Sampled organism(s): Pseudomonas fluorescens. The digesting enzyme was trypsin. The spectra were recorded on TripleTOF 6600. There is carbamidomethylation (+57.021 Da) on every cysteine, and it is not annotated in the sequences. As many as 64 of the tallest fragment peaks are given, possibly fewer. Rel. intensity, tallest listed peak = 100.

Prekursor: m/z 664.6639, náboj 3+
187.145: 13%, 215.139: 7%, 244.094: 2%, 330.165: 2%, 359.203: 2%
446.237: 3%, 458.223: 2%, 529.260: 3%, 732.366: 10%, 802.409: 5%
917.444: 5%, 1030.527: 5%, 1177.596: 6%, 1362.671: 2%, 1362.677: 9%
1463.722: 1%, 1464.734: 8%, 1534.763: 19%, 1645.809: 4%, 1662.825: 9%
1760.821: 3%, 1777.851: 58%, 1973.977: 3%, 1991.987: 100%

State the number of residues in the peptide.
The peptide has 18 residues.

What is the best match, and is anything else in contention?
TLDQATGQFLDNNKSPSR, 99%

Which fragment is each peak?
y3 = 359.203 | y4 = 446.237 | y7 = 802.409 | y8 = 917.444 | y9 = 1030.527 | y10 = 1177.596 | y12 = 1362.677 | y13 = 1463.722 | y13++ = 732.366 | y14 = 1534.763 | y15 = 1662.825 | y16 = 1777.851 | b2 = 215.139 | b3 = 330.165 | b4 = 458.223 | b5 = 529.260 | y16-NH3 = 1760.821 | a2 = 187.145 | parent = 1991.987 | int. DQ = 244.094

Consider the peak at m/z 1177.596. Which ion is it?
The signal at m/z 1177.596 corresponds to y10, namely the last 10 residues (FLDNNKSPSR), charge 1+.

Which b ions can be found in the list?
b2, b3, b4 and b5.